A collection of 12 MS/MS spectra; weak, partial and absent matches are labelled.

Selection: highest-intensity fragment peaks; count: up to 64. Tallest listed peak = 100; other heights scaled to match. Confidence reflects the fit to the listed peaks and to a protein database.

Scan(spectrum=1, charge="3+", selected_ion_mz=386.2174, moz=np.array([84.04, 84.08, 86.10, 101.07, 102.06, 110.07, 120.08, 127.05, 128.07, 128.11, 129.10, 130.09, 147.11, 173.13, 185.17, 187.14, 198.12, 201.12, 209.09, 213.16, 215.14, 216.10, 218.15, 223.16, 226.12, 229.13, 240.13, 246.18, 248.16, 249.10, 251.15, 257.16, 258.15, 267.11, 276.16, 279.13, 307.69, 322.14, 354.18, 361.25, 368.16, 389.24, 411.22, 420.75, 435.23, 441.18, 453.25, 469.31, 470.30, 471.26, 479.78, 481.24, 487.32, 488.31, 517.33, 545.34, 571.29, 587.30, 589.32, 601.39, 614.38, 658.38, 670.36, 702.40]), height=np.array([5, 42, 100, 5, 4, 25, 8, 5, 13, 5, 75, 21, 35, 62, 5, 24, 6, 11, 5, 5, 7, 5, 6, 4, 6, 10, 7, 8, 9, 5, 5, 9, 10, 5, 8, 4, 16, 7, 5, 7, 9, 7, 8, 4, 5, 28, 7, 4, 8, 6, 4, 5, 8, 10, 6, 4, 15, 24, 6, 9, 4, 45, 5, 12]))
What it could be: {"KLAY(ph)LN(deam)IIK": 0.99}
Share of listed intensity explained: 38%
Interpreted peaks: 147.11 = y1, 187.14 = y3++, 488.31 = y4, 601.39 = y5, 129.10 = y1-H2O, 130.09 = y1-NH3, 470.30 = y4-H2O, 84.08 = imm(K-NH3), 86.10 = imm(L/I)

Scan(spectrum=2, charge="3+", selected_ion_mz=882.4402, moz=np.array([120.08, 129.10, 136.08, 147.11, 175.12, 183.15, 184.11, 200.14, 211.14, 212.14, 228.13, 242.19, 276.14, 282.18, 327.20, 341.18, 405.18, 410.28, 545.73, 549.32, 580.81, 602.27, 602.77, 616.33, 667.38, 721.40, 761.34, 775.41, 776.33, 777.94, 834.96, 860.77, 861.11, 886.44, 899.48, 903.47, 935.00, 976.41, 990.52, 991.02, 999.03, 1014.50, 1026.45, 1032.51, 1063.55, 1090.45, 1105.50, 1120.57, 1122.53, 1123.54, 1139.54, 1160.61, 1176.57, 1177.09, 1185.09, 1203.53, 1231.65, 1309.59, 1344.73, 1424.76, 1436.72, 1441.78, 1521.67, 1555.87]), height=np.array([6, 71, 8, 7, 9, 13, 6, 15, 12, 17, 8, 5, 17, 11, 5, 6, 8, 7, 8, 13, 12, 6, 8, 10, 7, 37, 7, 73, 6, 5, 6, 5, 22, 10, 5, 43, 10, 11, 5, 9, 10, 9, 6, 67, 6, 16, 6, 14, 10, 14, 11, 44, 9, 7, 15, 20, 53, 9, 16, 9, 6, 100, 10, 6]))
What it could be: {"M(ox)KENEQAENLPIAKEQPENLFR selected as M+1": 0.99}
Share of listed intensity explained: 82%
Interpreted peaks: 175.12 = y1, 549.32 = y4, 775.41 = y6, 903.47 = y7, 1032.51 = y8, 1160.61 = y9, 580.81 = y9++, 1231.65 = y10, 616.33 = y10++, 1344.73 = y11, 1441.78 = y12, 721.40 = y12++, 777.94 = y13++, 834.96 = y14++, 899.48 = y15++, 935.00 = y16++, 999.03 = y17++, 1063.55 = y18++, 1120.57 = y19++, 1185.09 = y20++, 276.14 = b2, 405.18 = b3, 776.33 = b6, 976.41 = b8, 1090.45 = b9, 545.73 = b9++, 1203.53 = b10, 602.27 = b10++, 886.44 = y7-NH3, 1014.50 = y8-H2O, 1424.76 = y12-NH3, 990.52 = y17-NH3++, 212.14 = b2-CH4SO, 341.18 = b3-CH4SO, 1026.45 = b9-CH4SO, 1139.54 = b10-CH4SO, 860.77 = precursor-CH4SO+++, 183.15 = int LP-CO, 200.14 = int AK, 211.14 = int LP, 228.13 = int NL, 282.18 = int PIA, 410.28 = int PIAK, 667.38 = int PIAKEQ, 120.08 = imm(F), 602.77 = b10++ iso1, 861.11 = precursor-CH4SO+++ iso1, 991.02 = y17-NH3++ iso1

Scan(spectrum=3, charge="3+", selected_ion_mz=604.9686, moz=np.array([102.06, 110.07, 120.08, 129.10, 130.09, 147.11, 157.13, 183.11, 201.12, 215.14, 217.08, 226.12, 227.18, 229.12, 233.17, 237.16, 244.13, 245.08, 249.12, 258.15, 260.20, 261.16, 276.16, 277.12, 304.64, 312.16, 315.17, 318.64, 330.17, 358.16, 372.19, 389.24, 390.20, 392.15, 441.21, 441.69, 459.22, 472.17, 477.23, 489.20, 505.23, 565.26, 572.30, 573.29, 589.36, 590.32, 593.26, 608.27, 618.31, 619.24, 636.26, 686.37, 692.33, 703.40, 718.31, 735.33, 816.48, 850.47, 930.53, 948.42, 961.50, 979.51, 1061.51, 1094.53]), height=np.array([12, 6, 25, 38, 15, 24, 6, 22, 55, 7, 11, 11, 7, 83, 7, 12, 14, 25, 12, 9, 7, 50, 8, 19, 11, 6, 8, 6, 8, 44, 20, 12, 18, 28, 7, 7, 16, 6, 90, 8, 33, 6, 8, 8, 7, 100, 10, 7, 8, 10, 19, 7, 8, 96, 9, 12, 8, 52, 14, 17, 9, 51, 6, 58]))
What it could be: not identified

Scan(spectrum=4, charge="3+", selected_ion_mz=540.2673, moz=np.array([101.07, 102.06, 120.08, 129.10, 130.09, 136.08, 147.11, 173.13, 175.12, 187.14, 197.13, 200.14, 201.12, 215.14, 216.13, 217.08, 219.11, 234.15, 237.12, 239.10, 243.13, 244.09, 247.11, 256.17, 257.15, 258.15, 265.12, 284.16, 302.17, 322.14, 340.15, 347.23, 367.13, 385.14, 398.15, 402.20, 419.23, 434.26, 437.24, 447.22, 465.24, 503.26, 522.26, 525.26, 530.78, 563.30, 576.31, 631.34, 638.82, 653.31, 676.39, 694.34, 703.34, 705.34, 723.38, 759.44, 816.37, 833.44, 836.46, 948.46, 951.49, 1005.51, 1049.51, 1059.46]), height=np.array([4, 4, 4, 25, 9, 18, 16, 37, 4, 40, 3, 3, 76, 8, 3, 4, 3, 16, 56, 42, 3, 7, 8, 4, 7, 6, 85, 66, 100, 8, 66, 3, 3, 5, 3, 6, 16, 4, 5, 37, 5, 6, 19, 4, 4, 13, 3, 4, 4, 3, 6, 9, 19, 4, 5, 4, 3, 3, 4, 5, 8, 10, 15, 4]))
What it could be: none found

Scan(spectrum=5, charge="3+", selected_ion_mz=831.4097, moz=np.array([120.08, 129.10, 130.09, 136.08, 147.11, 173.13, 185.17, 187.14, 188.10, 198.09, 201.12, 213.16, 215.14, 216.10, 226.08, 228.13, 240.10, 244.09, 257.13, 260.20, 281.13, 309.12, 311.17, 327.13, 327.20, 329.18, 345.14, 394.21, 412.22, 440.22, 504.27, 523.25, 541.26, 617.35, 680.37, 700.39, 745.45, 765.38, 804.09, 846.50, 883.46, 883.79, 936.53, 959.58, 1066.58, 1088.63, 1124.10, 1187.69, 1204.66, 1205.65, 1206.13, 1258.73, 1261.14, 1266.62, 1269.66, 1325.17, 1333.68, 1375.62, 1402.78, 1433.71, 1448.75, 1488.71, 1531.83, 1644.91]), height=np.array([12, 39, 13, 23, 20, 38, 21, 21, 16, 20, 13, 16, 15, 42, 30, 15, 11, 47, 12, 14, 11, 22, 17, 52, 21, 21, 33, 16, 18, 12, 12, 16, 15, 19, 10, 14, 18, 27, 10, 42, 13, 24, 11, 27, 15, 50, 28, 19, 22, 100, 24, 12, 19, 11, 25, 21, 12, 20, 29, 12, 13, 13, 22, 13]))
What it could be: no confident match

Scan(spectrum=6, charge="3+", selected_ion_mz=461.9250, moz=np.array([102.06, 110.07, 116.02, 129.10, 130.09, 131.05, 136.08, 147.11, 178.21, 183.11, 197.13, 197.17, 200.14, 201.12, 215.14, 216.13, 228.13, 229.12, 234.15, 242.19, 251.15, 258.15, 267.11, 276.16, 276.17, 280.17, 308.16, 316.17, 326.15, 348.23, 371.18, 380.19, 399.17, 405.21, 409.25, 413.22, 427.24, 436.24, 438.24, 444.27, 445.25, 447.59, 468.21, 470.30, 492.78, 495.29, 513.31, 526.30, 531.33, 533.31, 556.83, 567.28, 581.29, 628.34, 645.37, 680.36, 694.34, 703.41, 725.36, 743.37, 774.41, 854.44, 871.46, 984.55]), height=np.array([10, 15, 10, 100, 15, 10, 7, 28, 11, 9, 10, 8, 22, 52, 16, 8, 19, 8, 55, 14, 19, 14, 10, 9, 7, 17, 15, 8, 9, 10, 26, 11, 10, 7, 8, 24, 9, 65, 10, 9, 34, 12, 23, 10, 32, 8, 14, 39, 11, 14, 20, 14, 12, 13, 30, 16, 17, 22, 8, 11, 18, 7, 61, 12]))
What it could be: {"(ac)-DLKLPENIRDK selected as M+1": 0.90}
Share of listed intensity explained: 37%
Interpreted peaks: 147.11 = y1, 531.33 = y4, 645.37 = y5, 774.41 = y6, 871.46 = y7, 436.24 = y7++, 984.55 = y8, 492.78 = y8++, 556.83 = y9++, 409.25 = y10+++, 129.10 = y1-H2O, 130.09 = y1-NH3, 628.34 = y5-NH3, 854.44 = y7-NH3, 725.36 = int PENIRD, 102.06 = imm(E)

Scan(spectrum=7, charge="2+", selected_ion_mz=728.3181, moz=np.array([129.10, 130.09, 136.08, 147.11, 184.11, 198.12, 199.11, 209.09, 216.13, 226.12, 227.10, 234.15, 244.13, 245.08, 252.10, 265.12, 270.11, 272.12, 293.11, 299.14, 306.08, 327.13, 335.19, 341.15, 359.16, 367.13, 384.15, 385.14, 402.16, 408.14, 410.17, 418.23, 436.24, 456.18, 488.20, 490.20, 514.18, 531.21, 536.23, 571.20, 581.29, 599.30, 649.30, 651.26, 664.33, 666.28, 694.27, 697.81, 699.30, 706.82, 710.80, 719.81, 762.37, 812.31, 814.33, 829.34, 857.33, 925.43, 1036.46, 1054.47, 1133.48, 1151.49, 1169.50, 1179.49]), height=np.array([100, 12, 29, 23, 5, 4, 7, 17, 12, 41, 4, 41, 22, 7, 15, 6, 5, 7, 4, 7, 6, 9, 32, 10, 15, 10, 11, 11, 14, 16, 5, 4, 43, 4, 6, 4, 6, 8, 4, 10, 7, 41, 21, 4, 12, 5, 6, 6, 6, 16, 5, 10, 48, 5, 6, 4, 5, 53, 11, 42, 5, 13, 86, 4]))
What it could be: {"(ac)-DKDEYYYTTSK selected as M+1": 0.99}
Share of listed intensity explained: 70%
Interpreted peaks: 147.11 = y1, 234.15 = y2, 335.19 = y3, 436.24 = y4, 599.30 = y5, 762.37 = y6, 925.43 = y7, 1054.47 = y8, 1169.50 = y9, 649.30 = y10++, 129.10 = y1-H2O, 130.09 = y1-NH3, 216.13 = y2-H2O, 418.23 = y4-H2O, 581.29 = y5-H2O, 1036.46 = y8-H2O, 1151.49 = y9-H2O, 244.13 = int KD, 245.08 = int DE, 265.12 = int YT, 293.11 = int EY, 299.14 = int YY-CO, 327.13 = int YY, 408.14 = int DEY, 456.18 = int EYY, 490.20 = int YYY, 536.23 = int KDEY, 571.20 = int DEYY, 136.08 = imm(Y)

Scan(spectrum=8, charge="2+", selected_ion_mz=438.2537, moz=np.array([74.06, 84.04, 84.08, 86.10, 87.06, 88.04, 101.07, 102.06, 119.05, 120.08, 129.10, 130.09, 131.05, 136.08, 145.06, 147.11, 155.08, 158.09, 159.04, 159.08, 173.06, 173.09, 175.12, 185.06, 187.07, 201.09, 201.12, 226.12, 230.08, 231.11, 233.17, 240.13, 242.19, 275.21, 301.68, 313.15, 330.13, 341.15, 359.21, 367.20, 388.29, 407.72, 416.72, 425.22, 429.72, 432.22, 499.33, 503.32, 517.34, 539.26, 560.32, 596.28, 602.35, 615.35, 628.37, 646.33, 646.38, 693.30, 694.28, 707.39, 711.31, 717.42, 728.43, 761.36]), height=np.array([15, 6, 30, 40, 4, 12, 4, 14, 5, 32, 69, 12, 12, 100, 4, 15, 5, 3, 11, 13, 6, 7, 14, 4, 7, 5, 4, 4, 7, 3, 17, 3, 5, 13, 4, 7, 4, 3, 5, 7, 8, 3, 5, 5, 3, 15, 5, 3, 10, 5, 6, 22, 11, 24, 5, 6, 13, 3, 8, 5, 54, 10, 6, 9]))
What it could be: not identified

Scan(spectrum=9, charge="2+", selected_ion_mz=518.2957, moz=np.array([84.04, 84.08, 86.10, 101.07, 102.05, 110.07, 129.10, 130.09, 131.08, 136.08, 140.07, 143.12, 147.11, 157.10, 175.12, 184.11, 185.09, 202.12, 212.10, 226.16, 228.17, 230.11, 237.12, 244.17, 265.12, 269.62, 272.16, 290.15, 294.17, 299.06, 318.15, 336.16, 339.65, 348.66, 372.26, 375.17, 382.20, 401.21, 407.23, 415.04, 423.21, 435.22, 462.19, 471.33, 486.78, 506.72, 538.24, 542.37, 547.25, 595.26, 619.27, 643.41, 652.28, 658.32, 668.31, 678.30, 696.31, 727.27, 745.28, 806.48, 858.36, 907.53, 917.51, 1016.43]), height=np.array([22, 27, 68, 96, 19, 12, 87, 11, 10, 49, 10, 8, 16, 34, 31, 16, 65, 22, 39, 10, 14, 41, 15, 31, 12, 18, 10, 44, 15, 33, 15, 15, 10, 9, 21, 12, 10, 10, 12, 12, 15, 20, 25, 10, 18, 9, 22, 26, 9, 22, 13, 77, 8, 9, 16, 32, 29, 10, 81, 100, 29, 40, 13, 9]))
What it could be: no confident match

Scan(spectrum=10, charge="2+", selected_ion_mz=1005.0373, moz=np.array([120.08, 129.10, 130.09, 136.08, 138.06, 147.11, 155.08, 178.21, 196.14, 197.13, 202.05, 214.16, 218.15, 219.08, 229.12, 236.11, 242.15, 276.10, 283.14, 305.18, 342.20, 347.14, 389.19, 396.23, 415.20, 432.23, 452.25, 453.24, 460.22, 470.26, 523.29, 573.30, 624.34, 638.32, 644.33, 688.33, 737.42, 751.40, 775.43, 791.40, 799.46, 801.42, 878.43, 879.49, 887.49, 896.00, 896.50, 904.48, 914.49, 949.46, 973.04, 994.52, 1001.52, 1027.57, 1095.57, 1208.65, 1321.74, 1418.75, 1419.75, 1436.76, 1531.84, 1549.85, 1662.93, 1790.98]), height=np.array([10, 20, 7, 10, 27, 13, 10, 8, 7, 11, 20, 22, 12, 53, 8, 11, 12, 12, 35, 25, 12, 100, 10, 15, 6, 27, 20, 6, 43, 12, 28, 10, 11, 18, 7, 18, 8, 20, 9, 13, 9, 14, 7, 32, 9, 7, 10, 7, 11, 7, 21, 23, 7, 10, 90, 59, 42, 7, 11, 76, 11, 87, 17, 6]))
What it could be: {"AM(ox)QILDLITDKLDAFSAK": 0.99}
Share of listed intensity explained: 85%
Interpreted peaks: 147.11 = y1, 218.15 = y2, 305.18 = y3, 452.25 = y4, 523.29 = y5, 638.32 = y6, 751.40 = y7, 879.49 = y8, 994.52 = y9, 1095.57 = y10, 1208.65 = y11, 1321.74 = y12, 1436.76 = y13, 1549.85 = y14, 775.43 = y14++, 1662.93 = y15, 1790.98 = y16, 896.00 = y16++, 219.08 = b2, 347.14 = b3, 460.22 = b4, 573.30 = b5, 688.33 = b6, 801.42 = b7, 129.10 = y1-H2O, 130.09 = y1-NH3, 1418.75 = y13-H2O, 1419.75 = y13-NH3, 1531.84 = y14-H2O, 155.08 = b2-CH4SO, 283.14 = b3-CH4SO, 396.23 = b4-CH4SO, 624.34 = b6-CH4SO, 737.42 = b7-CH4SO, 432.23 = a4, 973.04 = precursor-CH4SO++, 214.16 = int QI-CO, 229.12 = int LD, 242.15 = int QI, 276.10 = int M(ox)Q, 342.20 = int ILD, 389.19 = int M(ox)QI, 470.26 = int QILD, 120.08 = imm(F), 896.50 = y16++ iso1

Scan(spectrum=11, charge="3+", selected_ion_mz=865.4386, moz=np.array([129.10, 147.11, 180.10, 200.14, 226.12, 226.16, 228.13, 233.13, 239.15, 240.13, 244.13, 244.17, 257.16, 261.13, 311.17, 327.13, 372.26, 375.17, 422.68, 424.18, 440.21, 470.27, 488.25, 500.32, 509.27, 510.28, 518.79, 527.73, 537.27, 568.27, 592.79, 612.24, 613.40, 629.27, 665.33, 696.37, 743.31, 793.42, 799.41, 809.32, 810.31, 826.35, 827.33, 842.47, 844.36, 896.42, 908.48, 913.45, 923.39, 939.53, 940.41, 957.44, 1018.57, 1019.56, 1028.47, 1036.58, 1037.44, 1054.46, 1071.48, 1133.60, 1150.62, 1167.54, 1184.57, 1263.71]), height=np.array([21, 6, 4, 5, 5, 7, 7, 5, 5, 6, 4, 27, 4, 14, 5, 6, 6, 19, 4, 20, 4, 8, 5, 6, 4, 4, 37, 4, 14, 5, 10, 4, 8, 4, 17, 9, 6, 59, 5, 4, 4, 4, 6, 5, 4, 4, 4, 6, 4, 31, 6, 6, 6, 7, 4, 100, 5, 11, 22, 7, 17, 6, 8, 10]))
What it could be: {"(ac)-DKN(deam)NNNTINIM(ox)LNPPNDIQKPK": 0.40, "(ac)-DKNNN(deam)NTINIM(ox)LNPPNDIQKPK": 0.30, "(ac)-DKNN(deam)NNTINIM(ox)LNPPNDIQKPK": 0.25}
The peaks do not settle the modification site.
Interpreted peaks (top candidate): 147.11 = y1, 244.17 = y2, 372.26 = y3, 500.32 = y4, 613.40 = y5, 842.47 = y7, 939.53 = y8, 470.27 = y8++, 1036.58 = y9, 518.79 = y9++, 1150.62 = y10, 1263.71 = y11, 592.79 = b10++, 129.10 = y1-H2O, 226.16 = y2-H2O, 1018.57 = y9-H2O, 1019.56 = y9-NH3, 510.28 = y9-NH3++, 1133.60 = y10-NH3, 1167.54 = b10-NH3, 200.14 = int IN-CO, 228.13 = int IN, 233.13 = int IM(ox)-CO, 244.13 = int KN(deam), 257.16 = int QK, 261.13 = int IM(ox), 327.13 = int PND, 375.17 = int NIM(ox), 424.18 = int PPND, 440.21 = int PNDI, 488.25 = int INIM(ox), 537.27 = int PPNDI, 568.27 = int PNDIQ, 665.33 = int PPNDIQ, 696.37 = int PNDIQK

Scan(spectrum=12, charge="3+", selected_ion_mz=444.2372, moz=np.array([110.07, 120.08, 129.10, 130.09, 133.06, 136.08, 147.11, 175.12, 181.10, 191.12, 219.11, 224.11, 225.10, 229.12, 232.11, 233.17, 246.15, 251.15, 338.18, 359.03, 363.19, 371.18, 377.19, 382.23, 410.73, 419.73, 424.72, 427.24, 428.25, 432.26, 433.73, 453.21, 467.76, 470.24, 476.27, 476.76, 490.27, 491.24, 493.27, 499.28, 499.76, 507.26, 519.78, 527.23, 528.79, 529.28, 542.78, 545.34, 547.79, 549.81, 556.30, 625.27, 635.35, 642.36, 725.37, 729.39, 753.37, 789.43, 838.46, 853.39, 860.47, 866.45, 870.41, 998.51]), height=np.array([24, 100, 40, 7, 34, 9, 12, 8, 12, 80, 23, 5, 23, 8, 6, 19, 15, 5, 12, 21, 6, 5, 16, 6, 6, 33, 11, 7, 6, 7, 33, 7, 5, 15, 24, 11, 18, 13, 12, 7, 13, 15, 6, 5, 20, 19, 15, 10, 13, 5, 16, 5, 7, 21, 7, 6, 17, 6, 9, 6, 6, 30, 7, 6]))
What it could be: {"AFIKERN(deam)SHLN selected as M+1": 0.99}
Share of listed intensity explained: 47%
Interpreted peaks: 133.06 = y1, 246.15 = y2, 470.24 = y4, 870.41 = y7, 998.51 = y8, 499.76 = y8++, 556.30 = y9++, 219.11 = b2, 860.47 = b7, 542.78 = b9++, 229.12 = y2-NH3, 453.21 = y4-NH3, 853.39 = y7-NH3, 491.24 = y8-NH3++, 547.79 = y9-NH3++, 191.12 = a2, 225.10 = int SH, 251.15 = int HL, 338.18 = int SHL, 529.28 = int KERN(deam), 110.07 = imm(H), 120.08 = imm(F)

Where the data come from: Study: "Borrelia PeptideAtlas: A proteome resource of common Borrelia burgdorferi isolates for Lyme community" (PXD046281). The material is from Borreliella burgdorferi. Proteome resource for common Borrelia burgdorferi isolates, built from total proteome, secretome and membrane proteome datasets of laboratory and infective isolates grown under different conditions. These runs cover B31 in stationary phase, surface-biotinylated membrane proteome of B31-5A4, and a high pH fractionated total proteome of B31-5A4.